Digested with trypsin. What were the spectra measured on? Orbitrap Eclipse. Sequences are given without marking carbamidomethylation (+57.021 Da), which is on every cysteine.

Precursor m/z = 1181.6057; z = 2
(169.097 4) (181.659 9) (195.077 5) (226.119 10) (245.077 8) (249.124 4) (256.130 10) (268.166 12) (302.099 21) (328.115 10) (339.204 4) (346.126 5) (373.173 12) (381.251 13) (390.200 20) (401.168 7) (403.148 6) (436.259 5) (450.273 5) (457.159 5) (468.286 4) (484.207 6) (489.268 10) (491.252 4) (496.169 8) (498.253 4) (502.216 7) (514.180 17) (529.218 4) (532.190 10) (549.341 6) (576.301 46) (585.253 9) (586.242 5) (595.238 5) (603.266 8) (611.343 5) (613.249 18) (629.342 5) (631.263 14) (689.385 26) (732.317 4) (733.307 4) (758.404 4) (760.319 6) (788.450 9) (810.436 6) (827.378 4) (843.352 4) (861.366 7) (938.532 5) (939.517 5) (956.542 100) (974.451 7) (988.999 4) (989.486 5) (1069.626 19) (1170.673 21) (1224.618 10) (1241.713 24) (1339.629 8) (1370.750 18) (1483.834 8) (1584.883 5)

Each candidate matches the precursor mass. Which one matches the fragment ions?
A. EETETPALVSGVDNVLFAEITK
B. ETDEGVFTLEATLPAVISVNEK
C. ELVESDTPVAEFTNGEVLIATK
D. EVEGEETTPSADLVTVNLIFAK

B, peptide ETDEGVFTLEATLPAVISVNEK.

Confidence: 99%
Marked peaks: [(956.542, "y(9)"), (576.301, "y(5)"), (689.385, "y(6)"), (1241.713, "y(12)"), (1170.673, "y(11)"), (302.099, "internal DEG"), (390.200, "y(3)"), (1069.626, "y(10)"), (613.249, "b(6)-H2O"), (1370.750, "y(13)"), (514.180, "b(5)-H2O"), (631.263, "b(6)"), (381.251, "internal LPAV"), (373.173, "y(3)-NH3"), (268.166, "internal PAV"), (532.190, "b(5)"), (489.268, "y(4)"), (328.115, "b(3)-H2O"), (788.450, "y(7)"), (603.266, "a(6)"), (1483.834, "y(14)"), (245.077, "internal DE"), (974.451, "b(9)-H2O"), (401.168, "internal DEGV"), (861.366, "b(8)-H2O"), (760.319, "b(7)-H2O"), (403.148, "internal TDEG"), (346.126, "b(3)"), (939.517, "y(9)-NH3"), (457.159, "b(4)-H2O"), (1584.883, "y(15)"), (938.532, "y(9)-H2O"), (468.286, "internal PAVIS"), (491.252, "internal FTLE"), (169.097, "internal PA"), (249.124, "internal FT")]